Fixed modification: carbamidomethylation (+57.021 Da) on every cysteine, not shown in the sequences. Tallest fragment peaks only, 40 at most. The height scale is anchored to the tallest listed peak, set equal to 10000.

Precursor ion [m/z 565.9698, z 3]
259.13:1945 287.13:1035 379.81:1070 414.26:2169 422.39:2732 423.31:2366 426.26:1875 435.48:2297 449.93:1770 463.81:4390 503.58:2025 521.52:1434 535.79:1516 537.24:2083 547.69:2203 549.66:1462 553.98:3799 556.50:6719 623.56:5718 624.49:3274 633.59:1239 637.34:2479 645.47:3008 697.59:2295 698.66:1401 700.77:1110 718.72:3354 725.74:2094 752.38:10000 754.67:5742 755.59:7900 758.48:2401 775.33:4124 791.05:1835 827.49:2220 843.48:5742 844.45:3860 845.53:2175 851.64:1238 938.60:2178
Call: RVYPELSVEEAYIK 99%
Molecular formula: C78H122N18O24 | Precursor mass error: -0.2 ppm | Explained intensity: 41% | Backbone bonds with an ion: 8 of 13 | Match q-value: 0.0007 | Source protein: Aminopeptidase PepS (pepS, A0A0H3K9D2) | Protein positions: 160-173 | Measured neutral mass: 1694.888 Da | Order not shown by the fragments: R1-E5, E10-A11
Peak assignments:
623.56 → y5
752.38 → y6
851.64 → y7
426.26 → y7^2
938.60 → y8
645.47 → b5
758.48 → b6
379.81 → b6^2
537.24 → b9^2
637.34 → b11^2
718.72 → b12^2
775.33 → b13^2
827.49 → b7-H2O
414.26 → b7-H2O^2
463.81 → b8-H2O^2

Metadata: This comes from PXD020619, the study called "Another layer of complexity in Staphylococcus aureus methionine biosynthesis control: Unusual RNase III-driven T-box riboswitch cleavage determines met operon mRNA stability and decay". The material is from Staphylococcus aureus subsp. aureus str. Newman. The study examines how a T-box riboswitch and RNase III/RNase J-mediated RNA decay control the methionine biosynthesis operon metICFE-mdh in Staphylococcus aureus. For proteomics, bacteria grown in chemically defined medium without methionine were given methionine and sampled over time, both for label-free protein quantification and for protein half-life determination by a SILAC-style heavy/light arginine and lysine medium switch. Sample conditions: strain: Newman; material: cells; medium: chemically defined medium without methionine; treatment: methionine addition after methionine deprivation; dose: 10 mM methionine. Proteins were proteolysed with trypsin. Fragment m/z values are accurate only to about 0.5.